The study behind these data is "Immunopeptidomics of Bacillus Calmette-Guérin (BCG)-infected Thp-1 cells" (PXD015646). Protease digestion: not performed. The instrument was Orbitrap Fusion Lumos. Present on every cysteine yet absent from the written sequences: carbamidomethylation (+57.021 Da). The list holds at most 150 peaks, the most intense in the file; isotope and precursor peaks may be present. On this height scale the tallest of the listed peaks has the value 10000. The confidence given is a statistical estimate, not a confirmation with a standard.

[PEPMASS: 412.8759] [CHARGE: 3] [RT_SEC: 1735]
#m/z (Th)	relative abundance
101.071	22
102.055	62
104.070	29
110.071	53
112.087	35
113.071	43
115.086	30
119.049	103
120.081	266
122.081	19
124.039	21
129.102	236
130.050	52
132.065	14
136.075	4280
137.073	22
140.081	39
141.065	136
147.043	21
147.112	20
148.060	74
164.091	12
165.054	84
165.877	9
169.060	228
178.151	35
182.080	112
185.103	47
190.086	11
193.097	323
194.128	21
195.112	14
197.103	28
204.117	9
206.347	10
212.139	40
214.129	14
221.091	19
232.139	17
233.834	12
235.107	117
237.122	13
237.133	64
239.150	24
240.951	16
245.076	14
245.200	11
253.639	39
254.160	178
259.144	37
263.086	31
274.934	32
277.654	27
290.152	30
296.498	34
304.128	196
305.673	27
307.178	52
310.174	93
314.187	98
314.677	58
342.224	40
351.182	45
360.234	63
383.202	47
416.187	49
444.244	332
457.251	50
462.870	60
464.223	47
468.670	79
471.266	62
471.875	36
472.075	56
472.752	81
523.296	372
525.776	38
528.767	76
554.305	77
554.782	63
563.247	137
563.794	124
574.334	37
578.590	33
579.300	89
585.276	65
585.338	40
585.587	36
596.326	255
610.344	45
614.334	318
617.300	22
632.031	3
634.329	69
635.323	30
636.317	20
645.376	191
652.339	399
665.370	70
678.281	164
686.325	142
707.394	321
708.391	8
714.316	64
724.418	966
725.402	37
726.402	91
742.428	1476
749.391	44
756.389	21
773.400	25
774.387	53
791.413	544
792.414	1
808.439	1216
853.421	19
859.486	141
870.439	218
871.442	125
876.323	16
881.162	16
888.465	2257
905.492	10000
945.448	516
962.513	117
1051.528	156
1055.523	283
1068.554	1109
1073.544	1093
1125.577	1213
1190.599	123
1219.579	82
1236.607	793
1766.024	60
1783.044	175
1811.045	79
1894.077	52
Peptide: (-17.03)-QGYPREGRKY - 0.99
Mods: cyclisation to pyroglutamate on the N-terminus
Elemental formula: C55H81N17O16
Monoisotopic mass: 1235.6047 Da
Mass error: +0.9 ppm
Matched intensity: 74%
Source protein: 5'-3' exoribonuclease 2 (XRN2, Q9H0D6)
Peaks accounted for: 101.07 is Q immonium, 102.06 is E immonium, 112.09 is R-NH3 immonium, 136.08 is Y immonium, 141.07 is a2, 169.06 is b2, 182.08 is y1, 193.10 is int. GY-CO, 214.13 is int. GR, 221.09 is int. GY, 253.64 is y4-NH3 2+, 254.16 is int. PR, 304.13 is a3, 310.17 is y2, 342.22 is int. GRK, 383.20 is int. PRE, 444.24 is y7-H2O 2+, 464.22 is b8 2+, 471.27 is int. EGRK, 523.30 is y4, 525.78 is y8-H2O 2+, 554.78 is y9-NH3 2+, 585.28 is b5, 596.33 is int. PREGR, 634.33 is y5-H2O, 652.34 is y5, 686.33 is a6, 714.32 is b6, 724.42 is int. PREGRK, 791.41 is y6-NH3, 792.41 is y6-NH3 isotope, 808.44 is y6, 888.47 is y7-NH3, 905.49 is y7, 1051.53 is y8-NH3, 1068.55 is y8, 1125.58 is y9, 1236.61 is p